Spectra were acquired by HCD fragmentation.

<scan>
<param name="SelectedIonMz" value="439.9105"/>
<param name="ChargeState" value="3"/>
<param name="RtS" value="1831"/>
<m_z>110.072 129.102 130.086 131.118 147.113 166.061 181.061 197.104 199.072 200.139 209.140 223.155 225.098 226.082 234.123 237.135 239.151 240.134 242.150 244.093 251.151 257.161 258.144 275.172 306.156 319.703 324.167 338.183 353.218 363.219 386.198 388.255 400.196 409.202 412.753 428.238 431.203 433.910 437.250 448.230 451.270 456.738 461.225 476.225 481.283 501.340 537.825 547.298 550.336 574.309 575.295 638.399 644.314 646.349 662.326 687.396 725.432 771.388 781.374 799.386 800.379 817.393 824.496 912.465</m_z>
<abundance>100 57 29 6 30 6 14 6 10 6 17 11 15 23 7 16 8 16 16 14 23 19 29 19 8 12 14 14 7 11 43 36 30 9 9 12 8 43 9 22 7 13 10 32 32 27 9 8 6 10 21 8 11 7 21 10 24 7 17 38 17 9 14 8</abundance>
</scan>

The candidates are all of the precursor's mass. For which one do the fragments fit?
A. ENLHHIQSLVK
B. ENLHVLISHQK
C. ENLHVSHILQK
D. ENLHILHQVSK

Choice C, ENLHVSHILQK. The b and y ions that match come to 6 for A, 9 for B, 15 for C and 6 for D.

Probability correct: 90%
Matched peaks: {"imm(H)": 110.072, "y1-H2O": 129.102, "y1-NH3": 130.086, "y1": 147.113, "int(SH-CO)": 197.104, "int(HV-CO)": 209.140, "int(LH-CO)": 223.155, "int(SH)": 225.098, "b2-H2O": 226.082, "int(HV)": 237.135, "int(LQ)": 242.150, "b2": 244.093, "int(LH)": 251.151, "y2-H2O": 257.161, "y2-NH3": 258.144, "y2": 275.172, "int(HVS-H2O)": 306.156, "y5^2": 319.703, "int(HVS)": 324.167, "int(SHI)": 338.183, "y6^2": 363.219, "y3": 388.255, "b7-H2O^2": 400.196, "b7^2": 409.202, "y7^2": 412.753, "parent-H2O^3": 433.910, "int(LHVS)": 437.250, "int(SHIL)": 451.270, "b8-H2O^2": 456.738, "int(HVSH)": 461.225, "b4-H2O": 476.225, "y8^2": 481.283, "y4": 501.340, "y9^2": 537.825, "b5-H2O": 575.295, "y5": 638.399, "b6-H2O": 662.326, "y6": 725.432, "b7-H2O": 799.386, "b7": 817.393, "y7": 824.496, "b8-H2O": 912.465}